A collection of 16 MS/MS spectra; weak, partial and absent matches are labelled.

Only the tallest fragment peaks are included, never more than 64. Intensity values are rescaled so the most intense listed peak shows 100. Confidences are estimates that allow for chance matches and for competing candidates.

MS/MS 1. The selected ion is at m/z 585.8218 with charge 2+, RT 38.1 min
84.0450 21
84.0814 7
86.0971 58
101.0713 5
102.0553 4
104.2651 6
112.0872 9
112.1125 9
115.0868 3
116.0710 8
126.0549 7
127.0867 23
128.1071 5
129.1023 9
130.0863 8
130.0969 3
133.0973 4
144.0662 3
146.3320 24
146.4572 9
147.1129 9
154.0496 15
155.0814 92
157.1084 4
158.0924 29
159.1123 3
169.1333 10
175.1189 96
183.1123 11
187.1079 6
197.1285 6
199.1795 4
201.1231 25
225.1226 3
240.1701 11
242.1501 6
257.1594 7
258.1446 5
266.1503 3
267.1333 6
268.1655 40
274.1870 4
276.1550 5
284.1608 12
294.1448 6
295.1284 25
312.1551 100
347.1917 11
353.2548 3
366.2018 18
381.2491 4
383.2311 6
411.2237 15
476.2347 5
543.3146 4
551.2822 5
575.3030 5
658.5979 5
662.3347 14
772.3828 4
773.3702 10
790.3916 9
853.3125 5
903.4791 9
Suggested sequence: [Delta:H(2)C(2)]-AGLLQSVEAEK - fairly confident, 85%; alternatively something else - doubtful, 15%
Interpreted peaks: imm. E-H2O (84.05); imm. K-NH3 (84.08); imm. L/I (86.10); imm. Q (101.07); imm. E (102.06); a2 (127.09); y1-H2O (129.10); y1-NH3 (130.09); y1 (147.11); b2 (155.08); a3 (240.17); y2-H2O (258.14); b3 (268.17); y2 (276.16); y3 (347.19); a4 (353.25); b4 (381.25); y4 (476.23); y5 (575.30); y6 (662.33); y7-H2O (772.38); y7-NH3 (773.37); y7 (790.39); y8 (903.48)

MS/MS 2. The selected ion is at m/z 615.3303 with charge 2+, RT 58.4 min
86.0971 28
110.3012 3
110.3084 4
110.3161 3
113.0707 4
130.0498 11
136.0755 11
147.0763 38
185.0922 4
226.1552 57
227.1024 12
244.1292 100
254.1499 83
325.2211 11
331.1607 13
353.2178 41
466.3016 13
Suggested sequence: [Delta:H(2)C(2)]-NLVLAAGAYSPQ - fairly confident, 90%
Interpreted peaks: imm. L/I (86.10); a1 (113.07); y1-NH3 (130.05); imm. Y (136.08); y1 (147.08); int. SP (185.09); a2 (226.16); y2-NH3 (227.10); y2 (244.13); b2 (254.15); a3 (325.22); y3 (331.16); b3 (353.22); b4 (466.30)

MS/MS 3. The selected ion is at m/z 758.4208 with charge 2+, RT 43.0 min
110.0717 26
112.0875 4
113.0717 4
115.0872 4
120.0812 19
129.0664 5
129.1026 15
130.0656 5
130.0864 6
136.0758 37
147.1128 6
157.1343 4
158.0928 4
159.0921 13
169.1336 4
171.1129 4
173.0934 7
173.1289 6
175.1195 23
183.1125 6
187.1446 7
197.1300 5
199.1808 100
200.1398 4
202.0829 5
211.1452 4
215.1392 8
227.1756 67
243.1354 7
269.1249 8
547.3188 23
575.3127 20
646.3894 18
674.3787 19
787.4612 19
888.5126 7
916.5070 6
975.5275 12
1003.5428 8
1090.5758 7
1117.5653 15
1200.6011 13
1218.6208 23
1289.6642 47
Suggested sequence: ILATNSELVGT[Formyl]LTR - tentative, 45%; alternatively ILATNSELVGTLT[Formyl]R - tentative, 40%; alternatively something else - doubtful, 15%
Interpreted peaks (top candidate): imm. R-NH3 (112.09); y1-NH3 (158.09); int. AT (173.09); y1 (175.12); int. LT-CO (187.14); a2 (199.18); int. NS (202.08); int. LT (215.14); b2 (227.18); int. EL (243.14); y5 (575.31); y6 (674.38); y7 (787.46); y8 (916.51); y9 (1003.54); y10 (1117.57); y11-H2O (1200.60); y11 (1218.62); y12 (1289.66)

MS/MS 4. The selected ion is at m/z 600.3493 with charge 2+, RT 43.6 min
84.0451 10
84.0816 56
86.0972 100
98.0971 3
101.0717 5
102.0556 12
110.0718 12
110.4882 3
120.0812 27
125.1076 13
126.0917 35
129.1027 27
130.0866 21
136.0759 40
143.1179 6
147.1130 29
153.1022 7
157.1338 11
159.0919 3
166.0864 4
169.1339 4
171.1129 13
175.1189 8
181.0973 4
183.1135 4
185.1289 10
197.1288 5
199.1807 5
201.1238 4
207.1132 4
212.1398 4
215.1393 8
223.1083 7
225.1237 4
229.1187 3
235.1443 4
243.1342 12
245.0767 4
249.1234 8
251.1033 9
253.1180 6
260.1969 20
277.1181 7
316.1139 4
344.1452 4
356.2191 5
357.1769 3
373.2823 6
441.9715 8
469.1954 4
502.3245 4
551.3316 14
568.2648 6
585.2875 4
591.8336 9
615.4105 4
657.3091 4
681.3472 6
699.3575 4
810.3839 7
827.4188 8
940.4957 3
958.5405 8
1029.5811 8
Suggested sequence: [Acetyl]-KADEVLEILK - fairly confident, 90%
Molecular formula: C54H94N12O18
Interpreted peaks: imm. E-H2O (84.05); imm. K-NH3 (84.08); imm. L/I (86.10); imm. E (102.06); y1-H2O (129.10); y1-NH3 (130.09); a1 (143.12); y1 (147.11); b1 (171.11); b2-NH3 (225.12); y2 (260.20); int. ADE (316.11); int. DEV (344.15); int. LEI (356.22); b3 (357.18); y3 (373.28); b4-NH3 (469.20); y4 (502.32); b5-NH3 (568.26); b5 (585.29); p-NH3++ (591.83); y5 (615.41); b6-NH3 (681.35); b7-NH3 (810.38); b7 (827.42); b8 (940.50); y8 (958.54); y9 (1029.58)

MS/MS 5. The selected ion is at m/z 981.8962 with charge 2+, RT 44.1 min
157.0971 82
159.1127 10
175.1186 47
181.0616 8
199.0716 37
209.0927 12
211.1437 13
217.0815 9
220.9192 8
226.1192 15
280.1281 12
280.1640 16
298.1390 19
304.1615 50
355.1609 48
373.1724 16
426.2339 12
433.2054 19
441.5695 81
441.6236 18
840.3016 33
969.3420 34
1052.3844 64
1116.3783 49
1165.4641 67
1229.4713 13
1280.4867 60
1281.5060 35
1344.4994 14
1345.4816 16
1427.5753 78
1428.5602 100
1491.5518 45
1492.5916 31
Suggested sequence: GVESVFDIM[Oxidation]EM[Dioxidation]EDEER - fairly confident, 85%; alternatively something else - doubtful, 15%
Molecular formula: C79H123N19O35S2
Interpreted peaks: b2 (157.10); y1 (175.12); y2 (304.16); b4-H2O (355.16); b4 (373.17); y3 (433.21); y6 (840.30); y7 (969.34); y8-CH4SO (1052.38); y8 (1116.38); y9-CH4SO (1165.46); y9 (1229.47); y10-CH4SO (1280.49); y10 (1344.50); y11 (1491.55)

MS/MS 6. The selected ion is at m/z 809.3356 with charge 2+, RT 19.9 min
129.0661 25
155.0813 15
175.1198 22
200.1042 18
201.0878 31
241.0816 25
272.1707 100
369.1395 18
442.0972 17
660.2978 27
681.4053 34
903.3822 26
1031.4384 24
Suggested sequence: GAAEEEQQDS[Formyl]GSEPR - tentative, 45%; alternatively GAAEEEQQDSGS[Formyl]EPR - tentative, 45%
Interpreted peaks (top candidate): b2 (129.07); y1 (175.12); b3 (200.10); int. AE (201.09); y2 (272.17); y6 (660.30); y8 (903.38); y9 (1031.44)

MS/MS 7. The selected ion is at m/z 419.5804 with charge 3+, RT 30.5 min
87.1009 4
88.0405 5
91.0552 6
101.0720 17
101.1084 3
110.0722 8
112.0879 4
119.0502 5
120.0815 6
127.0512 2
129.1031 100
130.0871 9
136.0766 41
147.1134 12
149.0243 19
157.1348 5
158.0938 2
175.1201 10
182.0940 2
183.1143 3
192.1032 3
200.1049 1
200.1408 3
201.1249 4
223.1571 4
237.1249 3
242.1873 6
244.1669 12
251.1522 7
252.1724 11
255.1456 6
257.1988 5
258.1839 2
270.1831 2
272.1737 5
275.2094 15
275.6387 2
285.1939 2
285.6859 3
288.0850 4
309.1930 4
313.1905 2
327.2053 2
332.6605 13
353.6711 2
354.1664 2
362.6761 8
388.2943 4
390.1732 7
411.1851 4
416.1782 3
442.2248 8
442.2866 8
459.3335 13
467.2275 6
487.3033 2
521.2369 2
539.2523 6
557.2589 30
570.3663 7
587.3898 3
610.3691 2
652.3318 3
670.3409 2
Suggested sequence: [Formyl]-LKGDDLQAIKK - fairly confident, 90%
Molecular formula: C55H97N15O18
Interpreted peaks: imm. D (88.04); imm. Q (101.07); imm. K (101.11); y1-H2O (129.10); y1-NH3 (130.09); y1 (147.11); a2 (242.19); b2-H2O (252.17); y2-H2O (257.20); y2-NH3 (258.18); b2 (270.18); y2 (275.21); y5-NH3++ (285.69); int. GDD (288.09); b3-H2O (309.19); int. LQA (313.19); b3 (327.21); y3 (388.29); int. KGDD (416.18); y4 (459.33); b5-H2O (539.25); b5 (557.26); y5-NH3 (570.37); y5 (587.39); b6-H2O (652.33); b6 (670.34)

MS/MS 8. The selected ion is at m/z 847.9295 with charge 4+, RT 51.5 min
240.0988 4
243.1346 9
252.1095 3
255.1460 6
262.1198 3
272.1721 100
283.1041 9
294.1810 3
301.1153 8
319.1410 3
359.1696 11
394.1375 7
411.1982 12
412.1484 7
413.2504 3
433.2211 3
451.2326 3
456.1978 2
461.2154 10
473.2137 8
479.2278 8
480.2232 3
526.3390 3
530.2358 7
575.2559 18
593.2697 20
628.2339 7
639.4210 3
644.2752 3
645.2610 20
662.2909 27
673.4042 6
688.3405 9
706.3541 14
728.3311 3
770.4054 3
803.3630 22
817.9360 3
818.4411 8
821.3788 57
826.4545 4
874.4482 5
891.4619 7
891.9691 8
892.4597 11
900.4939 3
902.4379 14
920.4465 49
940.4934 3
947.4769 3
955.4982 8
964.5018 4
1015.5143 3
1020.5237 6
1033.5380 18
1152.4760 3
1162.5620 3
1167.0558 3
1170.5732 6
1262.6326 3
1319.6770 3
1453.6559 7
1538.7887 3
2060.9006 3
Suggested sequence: no peptide assigned

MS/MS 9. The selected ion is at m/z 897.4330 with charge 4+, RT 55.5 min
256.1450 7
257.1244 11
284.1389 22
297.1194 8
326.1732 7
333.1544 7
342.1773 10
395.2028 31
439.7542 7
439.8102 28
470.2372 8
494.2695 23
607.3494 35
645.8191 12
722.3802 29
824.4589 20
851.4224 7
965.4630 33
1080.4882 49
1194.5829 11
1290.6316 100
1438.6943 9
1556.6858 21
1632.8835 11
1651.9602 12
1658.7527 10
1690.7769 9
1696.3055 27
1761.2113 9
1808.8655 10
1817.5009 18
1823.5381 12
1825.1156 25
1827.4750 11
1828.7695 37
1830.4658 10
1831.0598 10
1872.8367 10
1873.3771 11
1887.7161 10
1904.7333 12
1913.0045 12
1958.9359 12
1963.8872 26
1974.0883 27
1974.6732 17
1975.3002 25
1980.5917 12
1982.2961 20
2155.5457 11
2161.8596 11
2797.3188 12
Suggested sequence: NVQQGFAATLDDDKPWYSIFPIDNEDLVYGR - fairly confident, 90%
Molecular formula: C163H236N40O52
Interpreted peaks: int. QGF (333.15); b3 (342.18); y3 (395.20); b4 (470.24); y4 (494.27); y5 (607.35); y11++ (645.82); y6 (722.38); y7 (851.42); y8 (965.46); y9 (1080.49); y11 (1290.63)

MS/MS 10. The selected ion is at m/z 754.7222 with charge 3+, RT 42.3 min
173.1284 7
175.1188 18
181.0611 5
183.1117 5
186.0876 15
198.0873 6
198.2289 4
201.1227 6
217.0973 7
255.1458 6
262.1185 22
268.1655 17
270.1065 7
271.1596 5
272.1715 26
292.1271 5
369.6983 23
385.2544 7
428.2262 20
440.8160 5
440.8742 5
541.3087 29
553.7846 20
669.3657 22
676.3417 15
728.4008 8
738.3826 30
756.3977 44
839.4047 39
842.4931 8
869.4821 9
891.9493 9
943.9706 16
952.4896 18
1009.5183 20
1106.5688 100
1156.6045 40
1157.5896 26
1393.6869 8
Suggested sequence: RAEALQSIATDPGLYQM[Dioxidation]LPR - fairly confident, 85%; alternatively something else - doubtful, 15%
Molecular formula: C97H160N28O32S
Interpreted peaks: int. SI-CO (173.13); y1 (175.12); int. SI-H2O (183.11); int. SI (201.12); y2-NH3 (255.15); int. PGL (268.17); int. DPG (270.11); b5++ (271.16); y2 (272.17); int. YQ (292.13); b7-H2O++ (369.70); y3 (385.25); b4 (428.23); b5 (541.31); y9++ (553.78); b6 (669.37); y5 (676.34); a7 (728.40); b7-H2O (738.38); b7 (756.40); y6 (839.40); b8 (869.48); y7 (952.49); y8 (1009.52); y9 (1106.57); b11 (1156.60); y12 (1393.69)

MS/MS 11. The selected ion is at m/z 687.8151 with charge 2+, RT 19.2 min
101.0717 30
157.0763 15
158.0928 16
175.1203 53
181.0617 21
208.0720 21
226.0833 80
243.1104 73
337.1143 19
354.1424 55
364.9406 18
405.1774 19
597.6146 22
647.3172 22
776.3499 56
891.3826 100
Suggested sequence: QNQLDESQQER - confident, 99%
Molecular formula: C53H87N19O24
Interpreted peaks: a1 (101.07); y1-NH3 (158.09); y1 (175.12); b2-NH3 (226.08); b2 (243.11); b3-NH3 (354.14); y5 (647.32); y6 (776.35); y7 (891.38)

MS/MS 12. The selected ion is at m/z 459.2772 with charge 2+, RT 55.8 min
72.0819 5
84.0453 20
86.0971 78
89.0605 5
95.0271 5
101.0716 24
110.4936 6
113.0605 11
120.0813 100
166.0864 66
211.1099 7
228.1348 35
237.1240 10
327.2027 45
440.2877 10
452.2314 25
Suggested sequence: INVLLQAF - confident, 99%
Molecular formula: C44H72N10O11
Interpreted peaks: imm. V (72.08); imm. Q-NH3 (84.05); imm. L/I (86.10); imm. Q (101.07); imm. F (120.08); y1 (166.09); b2-NH3 (211.11); b2 (228.13); y2 (237.12); b3 (327.20); b4 (440.29)

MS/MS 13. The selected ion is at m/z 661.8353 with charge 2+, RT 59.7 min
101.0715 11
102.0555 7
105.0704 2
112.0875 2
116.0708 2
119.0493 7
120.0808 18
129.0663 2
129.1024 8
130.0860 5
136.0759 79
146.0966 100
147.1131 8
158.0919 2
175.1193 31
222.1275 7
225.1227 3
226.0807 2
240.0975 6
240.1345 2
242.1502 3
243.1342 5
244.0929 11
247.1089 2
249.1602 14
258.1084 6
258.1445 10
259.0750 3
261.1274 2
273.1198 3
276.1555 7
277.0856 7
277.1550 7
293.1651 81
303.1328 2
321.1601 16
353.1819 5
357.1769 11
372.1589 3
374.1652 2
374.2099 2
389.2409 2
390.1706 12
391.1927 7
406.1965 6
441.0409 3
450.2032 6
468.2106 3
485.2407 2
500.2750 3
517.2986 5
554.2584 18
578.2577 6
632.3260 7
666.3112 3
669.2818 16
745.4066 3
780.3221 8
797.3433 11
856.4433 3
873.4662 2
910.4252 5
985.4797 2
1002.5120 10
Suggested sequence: [Delta:H(2)C(2)]-FFEQLDQIEK - fairly confident, 85%; alternatively something else - doubtful, 15%
Interpreted peaks: imm. Q (101.07); imm. E (102.06); imm. F (120.08); y1-H2O (129.10); y1-NH3 (130.09); a1 (146.10); y1 (147.11); int. IE-H2O (225.12); int. EQ-H2O (240.10); int. QL (242.15); int. IE (243.13); int. DQ (244.09); int. EQ (258.11); y2-H2O (258.14); y2 (276.16); a2 (293.17); b2 (321.16); int. QLD (357.18); y3 (389.24); b3 (450.20); y4-NH3 (500.28); y4 (517.30); b4 (578.26); y5 (632.33); y6 (745.41); y7-NH3 (856.44); y7 (873.47); y8-NH3 (985.48); y8 (1002.51)

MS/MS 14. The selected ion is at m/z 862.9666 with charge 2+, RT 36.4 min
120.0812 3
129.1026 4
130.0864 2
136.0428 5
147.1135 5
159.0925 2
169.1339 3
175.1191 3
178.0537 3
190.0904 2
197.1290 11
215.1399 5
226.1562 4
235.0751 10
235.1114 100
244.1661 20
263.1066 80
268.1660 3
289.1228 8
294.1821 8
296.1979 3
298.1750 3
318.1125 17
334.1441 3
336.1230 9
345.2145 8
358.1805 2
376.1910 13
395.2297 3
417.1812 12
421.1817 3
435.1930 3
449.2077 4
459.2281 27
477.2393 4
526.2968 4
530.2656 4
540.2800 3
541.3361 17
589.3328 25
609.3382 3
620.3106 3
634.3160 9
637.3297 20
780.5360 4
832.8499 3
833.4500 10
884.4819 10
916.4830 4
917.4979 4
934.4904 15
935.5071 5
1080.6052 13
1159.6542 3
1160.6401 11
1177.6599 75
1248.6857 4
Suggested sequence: M[Dioxidation]VITAPPVTNQPVTPK - fairly confident, 90%
Molecular formula: C76H129N19O24S
Interpreted peaks: y1-H2O (129.10); y1-NH3 (130.09); a1 (136.04); y1 (147.11); int. PV-CO (169.13); int. PV (197.13); int. IT (215.14); y2-H2O (226.16); a2 (235.11); y2 (244.17); b2 (263.11); int. PPV (294.18); int. PVT (298.18); y3 (345.21); b3-H2O (358.18); b3 (376.19); int. PPVT (395.23); b4-H2O (459.23); b4 (477.24); b5-H2O (530.27); int. PVTNQ (540.28); y5 (541.34); y11++ (589.33); int. PPVTNQ (637.33); y8 (884.48); y10 (1080.61); y11-H2O (1159.65); y11-NH3 (1160.64); y11 (1177.66)

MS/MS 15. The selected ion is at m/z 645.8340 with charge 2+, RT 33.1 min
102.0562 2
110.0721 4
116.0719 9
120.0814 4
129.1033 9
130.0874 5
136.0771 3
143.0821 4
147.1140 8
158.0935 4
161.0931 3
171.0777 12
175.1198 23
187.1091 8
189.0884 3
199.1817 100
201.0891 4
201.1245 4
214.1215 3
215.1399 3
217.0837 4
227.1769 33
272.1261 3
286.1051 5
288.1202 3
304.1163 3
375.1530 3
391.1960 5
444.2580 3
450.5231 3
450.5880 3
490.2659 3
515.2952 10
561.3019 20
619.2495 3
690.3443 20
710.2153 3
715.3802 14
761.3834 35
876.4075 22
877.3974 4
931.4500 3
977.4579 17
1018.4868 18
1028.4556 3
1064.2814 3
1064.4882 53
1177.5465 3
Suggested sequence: LLSTDAEAVS[Formyl]TR - leaning, 65%; alternatively LLSTDAEAVST[Formyl]R - doubtful, 25%
Interpreted peaks (top candidate): imm. E (102.06); y1-NH3 (158.09); int. ST-CO (161.09); int. ST-H2O (171.08); y1 (175.12); int. ST (189.09); a2 (199.18); int. AE (201.09); int. LS (201.12); int. TD (217.08); b2 (227.18); int. AEA (272.13); int. STD-H2O (286.11); int. TDA (288.12); int. STD (304.12); int. STDA (375.15); y3 (391.20); y4 (490.27); y5 (561.30); y6 (690.34); y7 (761.38); y8 (876.41); y9 (977.46); y10 (1064.49)

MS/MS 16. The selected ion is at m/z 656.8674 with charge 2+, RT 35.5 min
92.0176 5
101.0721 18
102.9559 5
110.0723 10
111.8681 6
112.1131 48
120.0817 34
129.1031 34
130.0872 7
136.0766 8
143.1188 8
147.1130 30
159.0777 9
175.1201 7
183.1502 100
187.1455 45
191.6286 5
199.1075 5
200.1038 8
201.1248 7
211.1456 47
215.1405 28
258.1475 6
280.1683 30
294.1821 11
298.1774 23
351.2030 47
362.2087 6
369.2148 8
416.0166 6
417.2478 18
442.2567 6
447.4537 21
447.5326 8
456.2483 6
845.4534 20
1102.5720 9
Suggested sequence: [Delta:H(2)C(2)]-ALSAVSAQAAAAQK - doubtful, 35%; alternatively something else - leaning, 65%
Interpreted peaks: imm. Q (101.07); y1-H2O (129.10); y1-NH3 (130.09); y1 (147.11); int. SA (159.08); a2 (183.15); int. AQ (200.10); int. LS (201.12); b2 (211.15); y2-NH3 (258.15); b3-H2O (280.17); b3 (298.18); b4-H2O (351.20); b4 (369.21); y4 (417.25); y9 (845.45); y12 (1102.57)

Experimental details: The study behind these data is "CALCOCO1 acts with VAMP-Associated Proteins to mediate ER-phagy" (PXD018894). The material is from Homo sapiens. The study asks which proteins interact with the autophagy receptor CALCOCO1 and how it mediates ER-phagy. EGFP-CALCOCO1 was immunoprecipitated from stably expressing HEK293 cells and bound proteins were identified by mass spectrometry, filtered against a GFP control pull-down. Sample conditions: strain: Flp-In T-REx HEK293; material: cell lysate; genotype: stable expression of EGFP-CALCOCO1; treatment: bait: EGFP-CALCOCO1; extract: GFP immunoprecipitate. Digested with trypsin. Data were collected with HCD fragmentation on Q Exactive.